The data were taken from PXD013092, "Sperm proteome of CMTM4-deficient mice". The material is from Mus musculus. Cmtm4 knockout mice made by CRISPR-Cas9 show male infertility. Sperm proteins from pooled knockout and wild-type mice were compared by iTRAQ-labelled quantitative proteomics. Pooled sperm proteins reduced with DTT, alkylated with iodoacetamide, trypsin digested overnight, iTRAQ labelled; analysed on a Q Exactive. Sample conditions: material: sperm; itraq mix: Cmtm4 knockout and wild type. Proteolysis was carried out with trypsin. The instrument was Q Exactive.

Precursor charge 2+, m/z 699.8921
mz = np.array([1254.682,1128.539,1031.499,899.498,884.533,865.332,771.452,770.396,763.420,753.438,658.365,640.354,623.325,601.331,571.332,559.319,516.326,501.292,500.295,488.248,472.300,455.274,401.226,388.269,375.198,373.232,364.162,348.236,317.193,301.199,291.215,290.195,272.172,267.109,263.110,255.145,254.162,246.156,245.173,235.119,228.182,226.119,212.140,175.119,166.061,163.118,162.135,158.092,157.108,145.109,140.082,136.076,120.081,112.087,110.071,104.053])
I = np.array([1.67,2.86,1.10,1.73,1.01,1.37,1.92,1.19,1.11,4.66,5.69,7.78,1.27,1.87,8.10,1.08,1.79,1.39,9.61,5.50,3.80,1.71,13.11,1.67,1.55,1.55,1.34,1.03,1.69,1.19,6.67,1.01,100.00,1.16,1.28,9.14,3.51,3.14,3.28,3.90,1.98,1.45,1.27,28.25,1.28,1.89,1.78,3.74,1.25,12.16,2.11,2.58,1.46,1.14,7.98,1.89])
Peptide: [iTRAQ4plex]-QQVASLIGADPR (0.99)
Mods: an iTRAQ 4-plex tag on the N-terminus | Formula: C57[13C]3H103N18[15N]O19 | Monoisotopic mass: 1397.7749 Da | Precursor error: -3.7 ppm | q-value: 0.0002 | Protein: Cysteine desulfurase (Nfs1, Q9Z1J3) | Residues: 110-121 | Protein's organism: Mus musculus | Order taken from the database: Q1-Q2, G8-D10
Annotated peaks: y1 (175.119); y2 (272.172); y9 (899.498); b2 (401.226); b3 (500.295); b4 (571.332); b5 (658.365); b6 (771.452); b7 (884.533); y1-H2O (157.108); y1-NH3 (158.092); y2-H2O (254.162); y2-NH3 (255.145); b5-H2O (640.354); b6-H2O (753.438); a1 (245.173); a2 (373.232); a3 (472.300); immonium R-NH3 (112.087); cleaved tag (145.109)